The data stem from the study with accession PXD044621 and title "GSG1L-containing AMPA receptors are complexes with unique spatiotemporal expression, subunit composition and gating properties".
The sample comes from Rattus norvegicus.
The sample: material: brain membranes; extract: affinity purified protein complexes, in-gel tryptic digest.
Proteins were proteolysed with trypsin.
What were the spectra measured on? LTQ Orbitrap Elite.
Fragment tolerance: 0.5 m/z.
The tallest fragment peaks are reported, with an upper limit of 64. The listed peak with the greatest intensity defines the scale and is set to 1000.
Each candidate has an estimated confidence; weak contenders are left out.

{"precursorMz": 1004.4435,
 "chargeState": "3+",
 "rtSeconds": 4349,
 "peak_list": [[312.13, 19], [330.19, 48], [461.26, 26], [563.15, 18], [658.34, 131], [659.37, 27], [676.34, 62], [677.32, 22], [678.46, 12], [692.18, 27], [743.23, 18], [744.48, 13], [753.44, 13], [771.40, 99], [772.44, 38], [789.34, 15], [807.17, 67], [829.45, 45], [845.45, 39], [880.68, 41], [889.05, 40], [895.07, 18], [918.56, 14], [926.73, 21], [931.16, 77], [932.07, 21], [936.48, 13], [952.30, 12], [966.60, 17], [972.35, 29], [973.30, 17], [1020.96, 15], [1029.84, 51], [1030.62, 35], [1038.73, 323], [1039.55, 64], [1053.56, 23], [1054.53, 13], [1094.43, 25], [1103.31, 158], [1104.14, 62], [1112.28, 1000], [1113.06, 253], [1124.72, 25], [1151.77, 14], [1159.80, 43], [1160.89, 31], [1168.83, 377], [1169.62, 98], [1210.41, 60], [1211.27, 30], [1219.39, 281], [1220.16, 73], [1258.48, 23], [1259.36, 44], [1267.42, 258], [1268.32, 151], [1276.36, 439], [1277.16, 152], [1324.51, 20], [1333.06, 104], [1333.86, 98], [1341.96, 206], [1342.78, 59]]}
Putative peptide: [+27.9949]-STLMNTLFNTTFETEEASHHEEC[+57.0215]VR
Reliability: leaning
Observed mass: 3010.309 Da
Explained peaks:
330.19	b3
461.26	b4
658.34	b6-H2O
676.34	b6
677.32	b6 isotope
771.40	b7-H2O
829.45	y6
931.16	y15 2+
936.48	b8
1038.73	y17 2+
1053.56	y8
1054.53	y8 isotope
1103.31	y18-H2O 2+ or y18-NH3 2+
1112.28	y18 2+
1168.83	y19 2+
1219.39	y20 2+
1267.42	y21-H2O 2+ or y21-NH3 2+
1276.36	y21 2+
1333.06	y22-NH3 2+ or y22-H2O 2+
1341.96	y22 2+